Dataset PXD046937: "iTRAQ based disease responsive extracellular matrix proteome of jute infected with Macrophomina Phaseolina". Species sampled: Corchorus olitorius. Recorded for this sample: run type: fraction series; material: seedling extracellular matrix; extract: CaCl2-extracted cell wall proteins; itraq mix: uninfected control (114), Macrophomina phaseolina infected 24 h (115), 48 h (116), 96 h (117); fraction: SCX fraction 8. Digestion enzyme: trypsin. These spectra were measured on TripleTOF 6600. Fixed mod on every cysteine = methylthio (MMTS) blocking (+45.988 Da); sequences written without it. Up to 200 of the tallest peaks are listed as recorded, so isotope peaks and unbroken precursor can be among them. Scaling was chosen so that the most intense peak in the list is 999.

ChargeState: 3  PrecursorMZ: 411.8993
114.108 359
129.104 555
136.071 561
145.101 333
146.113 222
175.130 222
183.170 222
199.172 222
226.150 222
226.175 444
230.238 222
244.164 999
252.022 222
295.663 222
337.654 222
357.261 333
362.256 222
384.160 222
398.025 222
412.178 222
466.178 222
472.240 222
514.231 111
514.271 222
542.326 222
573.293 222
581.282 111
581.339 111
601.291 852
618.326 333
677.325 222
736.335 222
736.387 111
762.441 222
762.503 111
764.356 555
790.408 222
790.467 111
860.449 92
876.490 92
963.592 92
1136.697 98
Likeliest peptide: SLRDEYLLPK
Estimated probability: 99%
Other candidates: none
PTMs: none | Molecular formula: C56H92N14O17 | Calculated monoisotopic mass: 1232.6765 Da | Error: -0.3 ppm | Backbone bonds with an ion: 4 of 9 | Source protein: Cupredoxin (COLO4_17996, A0A1R3JAZ2) | Residues: 244-253 | Protein's organism: Corchorus olitorius | Neutral mass: 1232.676 Da
Fragment assignments: y1-H2O (129.104) | y2-H2O (226.150) | y2 (244.164) | b4 (472.240) | a5 (573.293) | b5 (601.291) | y6 (762.441) | b6 (764.356) | y7-NH3 (860.449)